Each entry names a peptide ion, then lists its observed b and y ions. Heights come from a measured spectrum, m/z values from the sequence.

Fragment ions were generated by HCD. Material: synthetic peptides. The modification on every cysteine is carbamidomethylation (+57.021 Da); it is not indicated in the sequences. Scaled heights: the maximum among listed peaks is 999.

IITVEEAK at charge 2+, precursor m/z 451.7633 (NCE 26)
147.113;10 <y1>
218.150;60 <y2>
227.175;170 <b2>
328.223;20 <b3>
347.193;40 <y3>
476.235;80 <y4>
575.304;80 <y5>
676.351;999 <y6>
789.435;150 <y7>

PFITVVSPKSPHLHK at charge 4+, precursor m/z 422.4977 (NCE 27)
147.113;110 <y1>
245.128;430 <b2>
284.172;200 <y2>
315.187;180 <y8+++>
344.198;160 <y9+++>
358.213;330 <b3>
377.221;50 <y10+++>
397.256;140 <y3>
410.244;20 <y11+++>
423.751;170 <y7++>
430.912;10 <b12+++>
443.926;50 <y12+++>
459.260;430 <b4>
472.277;979 <y8++>
481.621;60 <y13+++>
514.293;20 <b14+++>
515.793;999 <y9++>
534.315;70 <y4>
558.329;350 <b5>
565.327;360 <y10++>
614.862;260 <y11++>
631.367;190 <y5>
657.397;110 <b6>
665.385;659 <y12++>
718.399;320 <y6>
721.928;20 <y13++>
846.494;120 <y7>
943.547;90 <y8>
1030.579;30 <y9>

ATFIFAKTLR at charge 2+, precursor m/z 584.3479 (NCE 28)
173.092;140 <b2>
175.119;90 <y1>
288.203;30 <y2>
320.160;290 <b3>
368.229;190 <y6++>
389.251;150 <y3>
424.771;330 <y7++>
433.245;160 <b4>
498.305;779 <y8++>
517.346;200 <y4>
548.829;290 <y9++>
580.313;50 <b5>
588.383;509 <y5>
651.350;20 <b6>
735.451;999 <y6>
848.535;300 <y7>
995.604;200 <y8>

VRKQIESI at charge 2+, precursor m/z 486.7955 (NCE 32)
132.102;609 <y1>
219.134;999 <y2>
256.177;150 <b2>
256.669;100 <b4++>
313.211;90 <b5++>
348.177;80 <y3>
377.732;200 <b6++>
384.272;180 <b3>
421.248;400 <b7++>
512.330;370 <b4>
625.414;380 <b5>
754.457;939 <b6>
841.489;260 <b7>

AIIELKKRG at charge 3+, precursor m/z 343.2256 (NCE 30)
185.128;90 <b2>
232.140;50 <y2>
244.669;40 <y4++>
301.211;300 <y5++>
360.235;250 <y3>
365.732;280 <y6++>
422.274;999 <y7++>
478.816;110 <y8++>
488.330;430 <y4>
601.414;779 <y5>
730.457;589 <y6>
843.541;40 <y7>

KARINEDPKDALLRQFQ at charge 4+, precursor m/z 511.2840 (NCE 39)
147.076;644 <y1>
200.139;32 <b2>
292.187;48 <b5++>
294.145;113 <y2>
356.240;81 <b3>
356.709;113 <b6++>
389.875;16 <b10+++>
414.222;902 <b7++>
462.749;64 <b8++>
469.325;32 <b4>
526.796;81 <b9++>
540.978;81 <b14+++>
559.819;97 <y9++>
578.305;403 <y4>
583.367;97 <b5>
583.664;32 <b15+++>
584.309;209 <b10++>
608.346;113 <y10++>
619.828;64 <b11++>
676.370;48 <b12++>
691.389;612 <y5>
712.410;129 <b6>
804.473;258 <y6>
810.963;32 <b14++>
827.437;999 <b7>
875.510;258 <y7>
924.490;48 <b8>
990.537;370 <y8>
1118.632;64 <y9>

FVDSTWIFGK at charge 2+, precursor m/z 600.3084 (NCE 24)
204.134;60 <y2>
247.144;310 <b2>
351.203;110 <y3>
362.171;80 <b3>
449.203;10 <b4>
464.287;40 <y4>
650.366;60 <y5>
751.414;60 <y6>
838.446;120 <y7>
953.473;999 <y8>
1052.541;80 <y9>

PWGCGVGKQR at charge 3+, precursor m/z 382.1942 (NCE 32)
175.119;210 <y1>
216.140;20 <y3++>
244.651;80 <y4++>
284.139;110 <b2>
294.185;20 <y5++>
303.178;230 <y2>
322.696;70 <y6++>
341.161;70 <b3>
402.711;160 <y7++>
431.222;210 <y8++>
431.272;80 <y3>
488.294;999 <y4>
501.191;40 <b4>
524.261;110 <y9++>
558.213;100 <b5>
587.362;120 <y5>
644.384;470 <y6>
804.414;140 <y7>
861.436;320 <y8>

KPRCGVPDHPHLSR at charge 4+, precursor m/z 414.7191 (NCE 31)
175.119;80 <y1>
256.651;270 <y4++>
262.151;60 <y2>
271.647;40 <b4++>
300.158;20 <b5++>
305.177;669 <y5++>
320.167;50 <y8+++>
349.692;60 <b6++>
373.706;170 <y6++>
375.235;270 <y3>
431.220;30 <y7++>
455.732;50 <b8++>
477.574;20 <y12+++>
479.746;190 <y8++>
509.925;999 <y13+++>
512.294;290 <y4>
524.261;50 <b9++>
542.287;80 <b4>
572.788;20 <b10++>
599.308;20 <b5>
609.347;579 <y5>
637.807;10 <y11++>
698.377;40 <b6>
746.406;30 <y6>
861.433;10 <y7>
910.456;40 <b8>

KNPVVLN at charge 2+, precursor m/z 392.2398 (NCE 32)
133.061;999 <y1>
243.145;140 <b2>
246.145;130 <y2>
340.198;30 <b3>
439.266;180 <b4>
538.335;260 <b5>
651.419;30 <b6>

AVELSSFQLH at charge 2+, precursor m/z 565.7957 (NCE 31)
156.077;290 <y1>
171.113;999 <b2>
269.161;300 <y2>
300.155;649 <b3>
359.680;70 <y6++>
397.219;170 <y3>
413.239;60 <b4>
500.271;40 <b5>
544.288;230 <y4>
631.320;310 <y5>
718.352;839 <y6>
831.436;470 <y7>
960.479;490 <y8>

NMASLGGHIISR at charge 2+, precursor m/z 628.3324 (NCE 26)
175.119;80 <y1>
246.091;649 <b2>
262.151;90 <y2>
317.128;420 <b3>
375.235;100 <y3>
404.160;170 <b4>
426.756;130 <y8++>
470.272;200 <y9++>
505.791;599 <y10++>
517.244;70 <b5>
571.311;190 <y11++>
574.265;80 <b6>
625.378;110 <y5>
682.399;140 <y6>
739.421;829 <y7>
852.505;480 <y8>
881.430;90 <b9>
939.537;999 <y9>
1010.574;789 <y10>